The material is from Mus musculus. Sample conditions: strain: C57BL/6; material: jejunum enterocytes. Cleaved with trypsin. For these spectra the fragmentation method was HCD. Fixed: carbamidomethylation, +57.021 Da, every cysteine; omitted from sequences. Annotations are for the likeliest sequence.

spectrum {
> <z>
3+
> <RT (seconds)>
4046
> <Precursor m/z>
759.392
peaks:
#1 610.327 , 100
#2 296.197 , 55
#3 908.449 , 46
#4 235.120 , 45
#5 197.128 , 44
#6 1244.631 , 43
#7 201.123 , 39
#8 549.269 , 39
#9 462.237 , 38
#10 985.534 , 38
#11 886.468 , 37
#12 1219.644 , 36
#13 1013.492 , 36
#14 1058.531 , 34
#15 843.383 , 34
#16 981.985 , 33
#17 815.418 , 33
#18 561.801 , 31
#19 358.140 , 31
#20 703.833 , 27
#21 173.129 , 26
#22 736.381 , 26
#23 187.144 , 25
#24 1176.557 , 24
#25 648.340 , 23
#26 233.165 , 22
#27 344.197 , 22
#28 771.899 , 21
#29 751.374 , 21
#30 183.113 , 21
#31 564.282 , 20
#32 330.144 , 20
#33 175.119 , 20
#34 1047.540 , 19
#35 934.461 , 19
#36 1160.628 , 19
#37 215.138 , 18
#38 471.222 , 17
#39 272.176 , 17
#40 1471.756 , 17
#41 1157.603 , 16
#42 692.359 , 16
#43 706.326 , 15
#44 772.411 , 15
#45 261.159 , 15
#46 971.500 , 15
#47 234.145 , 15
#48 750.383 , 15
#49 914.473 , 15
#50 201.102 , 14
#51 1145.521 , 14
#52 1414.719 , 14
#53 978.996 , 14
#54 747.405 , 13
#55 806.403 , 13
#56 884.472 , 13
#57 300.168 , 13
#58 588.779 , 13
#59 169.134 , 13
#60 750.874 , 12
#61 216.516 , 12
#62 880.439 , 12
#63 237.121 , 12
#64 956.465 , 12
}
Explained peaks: 296.197 is b3-H2O, 908.449 is y19++, 1244.631 is y12, 201.123 is b2, 549.269 is y5, 462.237 is y4, 1058.531 is y10, 981.985 is y20++, 815.418 is y17++, 173.129 is a2, 736.381 is y15++, 648.340 is y6, 771.899 is y16++, 183.113 is b2-H2O, 1471.756 is y15, 1157.603 is y11, 971.500 is y9, 234.145 is y2, 747.405 is y7, 806.403 is y17-H2O++, 884.472 is y8
Sequence: VTIFGESAGGISVSSHVVSPMSK, 0.99
Theoretical neutral mass: 2275.1518 Da | Cleavages seen: 16 of 22 | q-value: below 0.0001 | Species: Mus musculus